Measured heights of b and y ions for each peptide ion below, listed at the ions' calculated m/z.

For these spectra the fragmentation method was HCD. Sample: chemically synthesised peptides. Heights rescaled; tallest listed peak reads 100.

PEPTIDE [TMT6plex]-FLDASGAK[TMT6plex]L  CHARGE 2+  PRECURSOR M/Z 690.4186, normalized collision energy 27
377.239,39 = b1
489.360,6 = y2
490.323,21 = b2
560.397,5 = y3
605.350,100 = b3
617.418,12 = y4
624.871,59 = b8(2+)
676.387,10 = b4
704.450,14 = y5
763.419,7 = b5
775.488,62 = y6
820.440,2 = b6
890.514,12 = y7
1003.599,13 = y8

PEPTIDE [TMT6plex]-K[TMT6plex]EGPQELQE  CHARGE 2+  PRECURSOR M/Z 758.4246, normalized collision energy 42
148.060,9 = y1
276.119,8 = y2
435.776,21 = b4(2+)
499.805,100 = b5(2+)
564.327,100 = b6(2+)
587.428,18 = b1
620.869,14 = b7(2+)
684.898,3 = b8(2+)
716.471,12 = b2
773.492,10 = b3
998.604,10 = b5
1127.646,7 = b6

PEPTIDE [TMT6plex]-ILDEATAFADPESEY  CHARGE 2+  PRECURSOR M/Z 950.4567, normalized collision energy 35
182.081,19 = y1
311.124,1 = y2
343.254,47 = b1
398.156,11 = y3
456.338,34 = b2
527.198,2 = y4
571.365,100 = b3
624.251,43 = y5
700.408,73 = b4
739.278,2 = y6
771.445,70 = b5
872.493,72 = b6
943.530,92 = b7
1090.598,44 = b8
1161.635,24 = b9
1276.662,64 = b10

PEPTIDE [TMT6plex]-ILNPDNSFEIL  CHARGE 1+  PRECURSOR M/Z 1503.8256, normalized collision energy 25
343.254,19 = b1
456.338,30 = b2
570.381,91 = b3
667.434,6 = b4
782.461,71 = b5
896.504,28 = b6
934.452,28 = y8
983.536,31 = b7
1048.495,11 = y9
1130.604,33 = b8
1161.579,5 = y10
1259.647,76 = b9
1372.731,100 = b10

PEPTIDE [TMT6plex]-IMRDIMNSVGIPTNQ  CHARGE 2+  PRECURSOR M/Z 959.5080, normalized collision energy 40
147.076,67 = y1
261.119,82 = y2
343.254,27 = b1
362.167,20 = y3
459.220,78 = y4
474.295,17 = b2
552.299,34 = b7(2+)
595.815,78 = b8(2+)
630.396,19 = b3
645.349,28 = b9(2+)
673.860,100 = b10(2+)
728.394,63 = y7
745.423,30 = b4
989.547,11 = b6
1103.590,17 = b7
1173.593,23 = y11
1190.622,26 = b8
1289.691,10 = b9
1346.712,60 = b10

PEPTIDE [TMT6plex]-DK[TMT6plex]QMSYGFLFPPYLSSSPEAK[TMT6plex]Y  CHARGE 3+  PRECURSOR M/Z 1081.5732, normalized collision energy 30
345.197,1 = b1
418.739,1 = y5(2+)
524.797,1 = b5(2+)
539.339,2 = y2
606.328,3 = b6(2+)
610.376,3 = y3
634.839,8 = b7(2+)
708.373,36 = b8(2+)
735.888,2 = y11(2+)
764.915,66 = b9(2+)
784.414,100 = y12(2+)
836.472,13 = y5
838.450,58 = b10(2+)
857.948,3 = y13(2+)
886.976,4 = b11(2+)
923.504,4 = y6
961.554,1 = b4
1010.536,4 = y7
1017.034,1 = b13(2+)
1097.568,9 = y8
1210.652,4 = y9
1211.649,3 = b6
1268.671,1 = b7
1373.715,1 = y10
1415.739,3 = b8
1470.768,7 = y11
1528.823,6 = b9
1567.821,16 = y12
1675.892,13 = b10
1714.889,1 = y13

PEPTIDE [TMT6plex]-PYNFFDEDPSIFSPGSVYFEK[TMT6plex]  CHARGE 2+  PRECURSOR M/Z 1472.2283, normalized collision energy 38
376.276,84 = y1
490.286,33 = b2
505.318,39 = y2
604.329,67 = b3
652.387,59 = y3
751.398,48 = b4
815.450,55 = y4
898.466,24 = b5
914.518,16 = y5
1001.551,13 = y6
1013.493,77 = b6
1058.572,8 = y7
1142.536,16 = b7
1155.625,71 = y8
1242.657,20 = y9
1257.562,100 = b8
1389.725,17 = y10
1686.894,15 = y13

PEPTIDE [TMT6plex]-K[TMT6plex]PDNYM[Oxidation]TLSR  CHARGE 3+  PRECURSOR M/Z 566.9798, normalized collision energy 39
175.119,31 = y1
262.151,4 = y2
294.218,40 = b1(2+)
342.744,1 = b2(2+)
375.235,13 = y3
400.258,100 = b3(2+)
457.279,20 = b4(2+)
476.283,8 = y4
538.811,18 = b5(2+)
587.428,11 = b1
612.328,4 = b6(2+)
662.852,3 = b7(2+)
762.910,1 = b9(2+)
799.508,1 = b3
900.424,2 = y7
1112.504,2 = y9
1324.697,1 = b7

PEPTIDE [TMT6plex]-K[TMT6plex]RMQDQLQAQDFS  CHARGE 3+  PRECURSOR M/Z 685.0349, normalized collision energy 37
106.050,6 = y1
253.118,14 = y2
372.268,3 = b2(2+)
501.818,5 = b4(2+)
559.331,100 = b5(2+)
587.428,7 = b1
623.361,50 = b6(2+)
679.903,56 = b7(2+)
743.932,94 = b8(2+)
779.450,22 = b9(2+)
843.480,12 = b10(2+)
900.993,36 = b11(2+)
1117.655,4 = b5
1245.714,3 = b6
1358.798,3 = b7

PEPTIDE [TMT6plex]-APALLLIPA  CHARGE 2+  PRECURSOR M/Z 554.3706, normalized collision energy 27
187.108,100 = y2
300.192,3 = y3
301.207,2 = b1
469.297,4 = b3
582.381,11 = b4
695.465,39 = b5
807.534,2 = y8
808.549,53 = b6
921.633,58 = b7

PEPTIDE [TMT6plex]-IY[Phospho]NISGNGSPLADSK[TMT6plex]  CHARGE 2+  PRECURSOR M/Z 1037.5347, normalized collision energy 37
343.254,34 = b1
376.276,30 = y1
463.308,100 = y2
578.335,17 = y3
586.284,16 = b2
649.372,18 = y4
700.327,32 = b3
813.411,17 = b4
859.509,33 = y6
900.443,5 = b5
946.541,6 = y7
957.464,3 = b6
1003.562,8 = y8
1071.507,5 = b7
1117.605,3 = y9
1128.529,4 = b8
1174.627,3 = y10
1215.561,3 = b9
1261.659,7 = y11

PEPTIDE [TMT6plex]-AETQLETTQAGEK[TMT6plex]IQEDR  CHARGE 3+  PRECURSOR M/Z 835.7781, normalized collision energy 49
175.119,78 = y1
274.127,3 = y4(2+)
290.146,27 = y2
301.207,57 = b1
419.188,6 = y3
430.250,85 = b2
531.298,56 = b3
547.247,9 = y4
659.356,100 = b4
772.440,25 = b5
901.483,18 = b6
1002.531,4 = b7
1017.589,3 = y6
1103.578,2 = b8
1203.653,3 = y8
1231.637,1 = b9
1274.690,3 = y9
1302.674,1 = b10

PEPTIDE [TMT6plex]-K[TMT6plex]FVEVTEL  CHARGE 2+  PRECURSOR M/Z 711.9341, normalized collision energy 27
261.145,2 = y2
362.192,8 = y3
481.807,25 = b4(2+)
531.342,44 = b5(2+)
581.865,52 = b6(2+)
587.428,3 = b1
590.303,2 = y5
646.387,100 = b7(2+)
734.497,2 = b2
833.565,3 = b3
962.608,6 = b4
1061.676,8 = b5
1162.724,4 = b6